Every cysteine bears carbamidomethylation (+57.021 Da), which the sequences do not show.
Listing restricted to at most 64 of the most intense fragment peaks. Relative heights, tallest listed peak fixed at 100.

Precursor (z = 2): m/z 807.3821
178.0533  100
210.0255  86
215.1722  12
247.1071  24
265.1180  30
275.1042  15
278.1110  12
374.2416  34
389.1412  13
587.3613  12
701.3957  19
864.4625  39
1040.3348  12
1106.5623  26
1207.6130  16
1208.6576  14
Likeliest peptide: EYNTNQYNNVNIK - 99%
Precursor error: +0.9 ppm
Explained intensity: 39%
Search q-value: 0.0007
Observed mass: 1612.750 Da
Residues the ladder does not order: E1-N3, N5-Q6, N8-V10, N11-K13
Interpreted peaks:
265.1180 → a2
275.1042 → b2-H2O
374.2416 → y3
701.3957 → y6
864.4625 → y7
1106.5623 → y9
1207.6130 → y10

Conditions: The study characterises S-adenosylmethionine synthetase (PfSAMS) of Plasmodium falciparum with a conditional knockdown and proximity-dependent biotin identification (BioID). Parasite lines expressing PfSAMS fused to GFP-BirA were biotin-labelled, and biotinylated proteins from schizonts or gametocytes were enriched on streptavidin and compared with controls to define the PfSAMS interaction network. Sample conditions: organism: Plasmodium falciparum; strain: NF54; extract: streptavidin pull-down of biotinylated proteins; method: nanoLC-MS/MS Orbitrap Exploris 480 DDA positive mode. Protease: trypsin. Fragmentation by HCD.